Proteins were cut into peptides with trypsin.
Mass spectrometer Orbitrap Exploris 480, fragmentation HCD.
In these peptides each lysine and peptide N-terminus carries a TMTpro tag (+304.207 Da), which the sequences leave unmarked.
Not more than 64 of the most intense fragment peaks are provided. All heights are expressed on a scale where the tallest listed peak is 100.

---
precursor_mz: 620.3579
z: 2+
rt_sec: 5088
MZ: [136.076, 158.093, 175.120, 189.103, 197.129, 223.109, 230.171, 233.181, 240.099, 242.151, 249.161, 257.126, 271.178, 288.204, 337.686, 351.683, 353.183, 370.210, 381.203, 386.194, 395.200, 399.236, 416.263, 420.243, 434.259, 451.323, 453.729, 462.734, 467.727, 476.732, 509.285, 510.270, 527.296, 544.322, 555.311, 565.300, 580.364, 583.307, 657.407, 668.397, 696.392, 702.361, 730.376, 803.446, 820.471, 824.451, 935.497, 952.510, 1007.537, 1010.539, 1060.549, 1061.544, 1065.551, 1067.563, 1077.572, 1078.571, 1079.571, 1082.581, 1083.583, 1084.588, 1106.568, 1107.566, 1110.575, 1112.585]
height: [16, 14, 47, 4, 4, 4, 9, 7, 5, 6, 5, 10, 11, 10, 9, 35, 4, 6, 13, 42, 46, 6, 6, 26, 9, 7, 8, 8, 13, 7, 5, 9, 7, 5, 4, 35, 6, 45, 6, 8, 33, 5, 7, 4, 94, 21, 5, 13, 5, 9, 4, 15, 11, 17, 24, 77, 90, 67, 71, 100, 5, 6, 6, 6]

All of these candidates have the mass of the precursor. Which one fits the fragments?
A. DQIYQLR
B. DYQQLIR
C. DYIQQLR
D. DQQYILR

C - DYIQQLR.

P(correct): 99%
Ions assigned:
imm(Y): 136.076
y1-17: 158.093
y1: 175.120
y2-17: 271.178
y2: 288.204
internal-IQQ: 370.210
y3-17: 399.236
y3: 416.263
b1: 420.243
y4-17: 527.296
y4: 544.322
a2: 555.311
b2-18: 565.300
b2: 583.307
y5: 657.407
a3: 668.397
b3: 696.392
y6-17: 803.446
y6: 820.471
b4: 824.451
b5: 952.510